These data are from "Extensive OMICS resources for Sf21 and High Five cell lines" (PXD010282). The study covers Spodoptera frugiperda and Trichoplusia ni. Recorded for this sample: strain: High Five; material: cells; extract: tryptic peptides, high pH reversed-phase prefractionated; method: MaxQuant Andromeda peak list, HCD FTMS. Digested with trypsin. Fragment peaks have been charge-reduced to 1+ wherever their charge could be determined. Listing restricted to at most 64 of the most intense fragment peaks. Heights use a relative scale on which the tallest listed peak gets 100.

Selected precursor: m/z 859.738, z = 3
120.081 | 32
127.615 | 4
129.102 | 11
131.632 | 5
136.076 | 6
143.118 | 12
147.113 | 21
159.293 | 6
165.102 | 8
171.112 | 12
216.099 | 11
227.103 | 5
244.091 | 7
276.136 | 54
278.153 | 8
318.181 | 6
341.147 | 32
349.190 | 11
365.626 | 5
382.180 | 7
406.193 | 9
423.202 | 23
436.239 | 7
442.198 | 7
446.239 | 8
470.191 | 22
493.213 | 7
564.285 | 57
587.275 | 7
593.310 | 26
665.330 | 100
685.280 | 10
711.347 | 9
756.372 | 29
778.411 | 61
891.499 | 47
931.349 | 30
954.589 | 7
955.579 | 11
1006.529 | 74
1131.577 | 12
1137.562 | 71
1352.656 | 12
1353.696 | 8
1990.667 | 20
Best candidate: AVFQFYPENESQMDLLTSQAMK (high, 99%)
PTMs: none | Bonds covered: 15 of 21 | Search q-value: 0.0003 | Protein: 18S rRNA (guanine-N(7))-methyltransferase (LOC113502957, A0A7E5WJM9) | Position in protein: 156-177
Explained peaks: 147.113: y1; 278.153: y2; 349.190: y3; 564.285: y5; 665.330: y6; 778.411: y7; 891.499: y8; 1006.529: y9; 1137.562: y10; 1352.656: y12; 171.112: b2; 318.181: b3; 446.239: b4; 593.310: b5; 756.372: b6; 129.102: y1-H2O; 143.118: a2; 216.099: int(SQ); 227.103: int(PE); 244.091: int(EN); 276.136: int(FQ); 341.147: int(PEN); 423.202: int(FQF); 470.191: int(PENE); 685.280: int(PENESQ); 120.081: imm F; 136.076: imm Y